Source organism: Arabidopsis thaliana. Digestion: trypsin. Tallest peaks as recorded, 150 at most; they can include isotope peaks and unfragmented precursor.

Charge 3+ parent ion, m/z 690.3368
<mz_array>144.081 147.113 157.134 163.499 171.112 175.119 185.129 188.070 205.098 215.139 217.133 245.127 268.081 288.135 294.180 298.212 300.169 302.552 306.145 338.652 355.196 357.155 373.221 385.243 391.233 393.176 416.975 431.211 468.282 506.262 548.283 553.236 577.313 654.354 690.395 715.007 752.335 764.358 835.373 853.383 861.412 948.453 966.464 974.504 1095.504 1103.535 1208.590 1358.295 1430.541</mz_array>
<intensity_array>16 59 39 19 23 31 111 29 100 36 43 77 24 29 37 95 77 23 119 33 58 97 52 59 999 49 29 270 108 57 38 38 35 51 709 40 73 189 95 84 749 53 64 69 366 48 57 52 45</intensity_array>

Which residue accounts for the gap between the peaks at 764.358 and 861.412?
The gap is 97.054, which matches proline (P), residue mass 97.053.

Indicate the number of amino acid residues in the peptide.
Residues: 19.

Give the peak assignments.
y7 861.41
b11 1095.50
y7^2 431.21
y6 764.36
b9-H2O 835.37
b9 853.38
b8 752.34
y8 974.50
b10 966.46
b12 1208.59
b10-H2O 948.45
y9 1103.54
b5 553.24
y4 548.28
internal TL 215.14
y1 175.12

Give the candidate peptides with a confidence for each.
ASQEHAGATLELPSEEMLR
Reliability: 0.99

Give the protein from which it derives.
(thale cress) hypothetical protein (At3g62810, A0A384KE42), residues 84 to 102.

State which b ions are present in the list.
b5, b8, b9, b10, b11 and b12.

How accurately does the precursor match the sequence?
The m/z should be 690.3371 in theory, so the error is -0.5 ppm.